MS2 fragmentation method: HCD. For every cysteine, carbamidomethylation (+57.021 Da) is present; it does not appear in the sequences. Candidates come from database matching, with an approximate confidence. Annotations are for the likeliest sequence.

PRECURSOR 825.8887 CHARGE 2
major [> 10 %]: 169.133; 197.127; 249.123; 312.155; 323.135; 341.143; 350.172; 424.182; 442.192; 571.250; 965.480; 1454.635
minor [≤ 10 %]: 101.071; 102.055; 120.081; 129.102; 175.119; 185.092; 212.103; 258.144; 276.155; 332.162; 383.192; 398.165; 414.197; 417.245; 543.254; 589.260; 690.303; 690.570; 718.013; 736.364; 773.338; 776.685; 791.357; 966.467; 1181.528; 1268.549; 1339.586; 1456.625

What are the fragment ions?
imm Q 101.07 | imm E 102.06 | a2+ 169.13 | y1+ 175.12 | b2+ 197.13 | b3+ 312.16 | b4+ 383.19 | y3+ 417.25 | y12+ 1454.64

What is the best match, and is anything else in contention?
PVDASSEYQQELER
How sure: fairly confident, 90%

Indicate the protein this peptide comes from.
ATP synthase peripheral stalk subunit F6, mitochondrial (ATP5PF, P18859), residues 60 to 73.

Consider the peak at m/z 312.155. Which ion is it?
Identity of m/z 312.155: b3+ - the first 3 residues (PVD), charge 1+.